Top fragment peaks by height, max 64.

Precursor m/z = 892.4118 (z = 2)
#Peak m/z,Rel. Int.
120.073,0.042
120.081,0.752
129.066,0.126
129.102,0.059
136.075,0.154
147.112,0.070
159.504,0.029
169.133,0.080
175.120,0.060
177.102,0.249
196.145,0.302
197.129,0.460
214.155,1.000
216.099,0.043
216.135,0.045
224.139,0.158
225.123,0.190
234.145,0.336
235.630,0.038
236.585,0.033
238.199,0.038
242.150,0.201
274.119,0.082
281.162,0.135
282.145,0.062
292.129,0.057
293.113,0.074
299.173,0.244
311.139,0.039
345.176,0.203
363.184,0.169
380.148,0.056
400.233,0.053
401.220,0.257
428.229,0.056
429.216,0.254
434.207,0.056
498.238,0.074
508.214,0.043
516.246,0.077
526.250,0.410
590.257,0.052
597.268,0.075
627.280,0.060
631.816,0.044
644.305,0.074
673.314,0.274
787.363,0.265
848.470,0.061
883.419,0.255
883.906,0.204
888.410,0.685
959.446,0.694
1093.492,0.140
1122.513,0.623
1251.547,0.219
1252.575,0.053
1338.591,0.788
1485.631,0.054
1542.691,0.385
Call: QIGFSEYATNFYESK (99%)
Calculated mass: 1782.8101 Da; Mass error: -0.6 ppm; Intensity explained: 81%; Cleavages seen: 13 of 14; Source protein: ADP-ribosyl cyclase/cyclic ADP-ribose hydrolase (LOC113505767, A0A7E5WU66); Location: 888-902; Order not shown by the fragments: Q1-I2
Identified fragments: [(120.081, "immonium F"), (129.102, "y1-H2O"), (136.075, "immonium Y"), (147.112, "y1"), (214.155, "a2"), (216.099, "int. TN"), (216.135, "y2-H2O"), (224.139, "b2-H2O"), (225.123, "b2-NH3"), (234.145, "y2"), (242.150, "b2"), (274.119, "int. GFS-H2O"), (281.162, "b3-H2O"), (282.145, "b3-NH3"), (292.129, "int. GFS"), (293.113, "int. EY"), (299.173, "b3"), (311.139, "int. FY"), (345.176, "y3-H2O"), (363.184, "y3"), (380.148, "int. SEY"), (428.229, "b4-H2O"), (429.216, "b4-NH3"), (516.246, "b5-NH3"), (526.250, "y4"), (644.305, "b6-H2O"), (673.314, "y5"), (787.363, "y6"), (883.419, "parent-H2O++"), (883.906, "parent-NH3++"), (888.410, "y7"), (959.446, "y8"), (1093.492, "b10-H2O"), (1122.513, "y9"), (1251.547, "y10"), (1338.591, "y11"), (1485.631, "y12"), (1542.691, "y13")]

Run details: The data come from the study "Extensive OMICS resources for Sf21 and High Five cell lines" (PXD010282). Species listed for the study: Spodoptera frugiperda and Trichoplusia ni. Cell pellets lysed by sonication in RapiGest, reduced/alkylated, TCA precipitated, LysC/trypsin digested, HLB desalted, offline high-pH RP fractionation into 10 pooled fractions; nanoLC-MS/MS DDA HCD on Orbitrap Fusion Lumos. Conditions of this sample: strain: High Five; material: cells; extract: tryptic peptides, high pH reversed-phase prefractionated; method: MaxQuant Andromeda peak list, HCD FTMS. Digested with trypsin. Processing: isotope clusters collapsed and converted to charge 1; other peaks left as measured.